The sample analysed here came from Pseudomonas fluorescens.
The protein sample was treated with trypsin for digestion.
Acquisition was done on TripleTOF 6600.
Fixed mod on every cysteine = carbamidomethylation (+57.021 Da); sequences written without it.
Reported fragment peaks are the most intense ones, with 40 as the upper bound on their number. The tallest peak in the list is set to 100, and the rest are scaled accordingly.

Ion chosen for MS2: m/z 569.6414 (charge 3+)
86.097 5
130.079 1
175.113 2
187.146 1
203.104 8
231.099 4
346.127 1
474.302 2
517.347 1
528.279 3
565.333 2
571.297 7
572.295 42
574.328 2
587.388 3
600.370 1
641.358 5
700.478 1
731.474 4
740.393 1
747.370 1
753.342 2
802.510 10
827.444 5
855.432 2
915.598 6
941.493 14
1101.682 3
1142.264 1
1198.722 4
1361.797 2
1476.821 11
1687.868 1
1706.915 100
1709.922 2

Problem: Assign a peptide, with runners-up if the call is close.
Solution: TEDYPWLATLLTKR (99%)

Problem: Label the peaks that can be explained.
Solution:
mz,ion
517.35,y4
731.47,y6 +TL
802.51,y7 +A
915.60,y8 +L
1101.68,y9 +W
1198.72,y10 +P
1361.80,y11 +Y
1476.82,y12 +D
231.10,b2 +TE
346.13,b3 +D
203.10,a2
1706.92,p
86.10,L/I immonium

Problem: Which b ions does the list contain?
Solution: b2 and b3.

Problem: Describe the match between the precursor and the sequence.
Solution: The calculated m/z is 569.6419, so the error is -0.9 ppm.